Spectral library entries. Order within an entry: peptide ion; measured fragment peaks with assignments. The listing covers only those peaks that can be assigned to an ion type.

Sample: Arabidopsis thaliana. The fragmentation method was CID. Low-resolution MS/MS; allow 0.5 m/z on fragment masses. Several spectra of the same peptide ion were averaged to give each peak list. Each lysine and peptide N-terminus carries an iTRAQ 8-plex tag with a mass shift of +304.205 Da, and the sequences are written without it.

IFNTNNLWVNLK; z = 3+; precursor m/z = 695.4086
(451.39; 100) y1; (504.87; 12) b6^2; (552.43; 21) b7-H2O^2; (564.47; 25) y2; (653.00; 11) y8^2
(759.69; 3) y4-H2O; (760.66; 22) y10^2; (894.51; 3) b5; (963.57; 24) y5; (1008.55; 11) b6
(1121.71; 37) b7
Estimated confidence: secure

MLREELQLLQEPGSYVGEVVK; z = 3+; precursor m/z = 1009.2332
(451.44; 27) y1; (550.47; 14) y2; (603.09; 25) b7^2; (659.66; 47) b8^2; (670.18; 31) y10^2
(716.22; 29) b9^2; (780.22; 58) b10^2; (835.58; 37) y5; (836.48; 19) y5+i; (844.62; 100) b11^2
(893.26; 12) b12^2; (934.67; 27) y6; (1037.59; 22) b15-H2O^2; (1046.65; 15) b15^2; (1096.50; 58) b16^2 or y17^2
(1124.97; 15) b17^2; (1184.72; 14) y8; (1189.55; 22) b18^2; (1204.89; 14) b7; (1238.65; 26) b19^2
(1241.73; 16) y9; (1288.63; 43) b20^2; (1338.84; 73) y10; (1339.79; 33) y10+i; (1430.89; 24) b9
(1431.82; 12) b9+i; (1558.92; 13) b10
Estimated confidence: secure

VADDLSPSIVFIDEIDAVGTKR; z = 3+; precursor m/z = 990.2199
(404.41; 37) b1; (468.53; 80) y6^2; (582.41; 15) y8^2; (590.42; 46) b3; (647.13; 27) y9^2
(705.47; 37) b4; (706.61; 15) b4+i; (765.53; 58) y4; (766.51; 18) y4+i; (818.39; 25) b5
(864.61; 22) y5; (887.58; 31) b6-H2O; (905.51; 51) b6; (906.57; 16) b6+i; (935.75; 61) y6
(936.80; 29) y6+i; (1032.86; 44) y16^2; (1050.64; 33) y7; (1051.70; 16) y7+i; (1076.22; 16) y17^2
(1132.99; 72) y18^2; (1163.86; 18) y8; (1190.58; 91) y19^2; (1283.63; 100) y21^2; (1292.90; 22) y9
(1407.84; 24) y10
Estimated confidence: secure